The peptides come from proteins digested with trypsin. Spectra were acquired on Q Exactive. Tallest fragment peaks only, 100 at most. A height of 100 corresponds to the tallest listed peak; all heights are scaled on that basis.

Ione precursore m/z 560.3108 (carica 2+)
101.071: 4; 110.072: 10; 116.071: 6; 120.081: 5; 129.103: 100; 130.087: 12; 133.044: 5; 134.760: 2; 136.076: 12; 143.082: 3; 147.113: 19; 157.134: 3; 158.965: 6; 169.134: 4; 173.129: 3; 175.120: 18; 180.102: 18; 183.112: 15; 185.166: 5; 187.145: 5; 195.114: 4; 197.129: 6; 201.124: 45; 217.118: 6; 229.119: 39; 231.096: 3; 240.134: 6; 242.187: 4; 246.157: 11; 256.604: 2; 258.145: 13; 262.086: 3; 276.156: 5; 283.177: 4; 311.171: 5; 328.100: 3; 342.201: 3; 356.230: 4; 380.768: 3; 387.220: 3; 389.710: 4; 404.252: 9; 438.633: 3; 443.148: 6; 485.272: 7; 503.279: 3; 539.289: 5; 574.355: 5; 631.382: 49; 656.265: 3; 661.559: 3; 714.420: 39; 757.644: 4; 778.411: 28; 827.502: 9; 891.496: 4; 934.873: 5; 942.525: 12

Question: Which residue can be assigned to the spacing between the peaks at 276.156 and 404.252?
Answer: A gap of 128.096 fits lysine (K), residue mass 128.095.

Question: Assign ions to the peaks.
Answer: 147.113 = y1+ +K, 276.156 = y2+ +E, 404.252 = y3+ +K, 574.355 = y5+ +GL, 631.382 = y6+ +G, 778.411 = y7+ +M[+15.9949], 389.710 = y7++, 891.496 = y8+ +I, 229.119 = b2+ +LD, 342.201 = b3+ +I, 129.103 = y1-H2O+, 130.087 = y1-NH3+, 258.145 = y2-H2O+, 387.220 = y3-NH3+, 714.420 = y7-CH4SO+, 827.502 = y8-CH4SO+, 942.525 = y9-CH4SO+, 201.124 = a2+, 262.086 = internal-M[+15.9949]GG, 356.230 = internal-GGLK

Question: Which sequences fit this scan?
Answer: LDIM[+15.9949]GGLKEK (0.99)

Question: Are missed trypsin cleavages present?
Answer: 1, C-terminal to K8.

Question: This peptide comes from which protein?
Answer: Cytoplasmic filament protein A (cfpA, Q9RR47, Treponema phagedenis), residues 65 to 74.

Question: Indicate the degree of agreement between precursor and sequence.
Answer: Calculated m/z: 560.3075; error: +5.8 ppm.

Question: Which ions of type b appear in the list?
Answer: b2 and b3.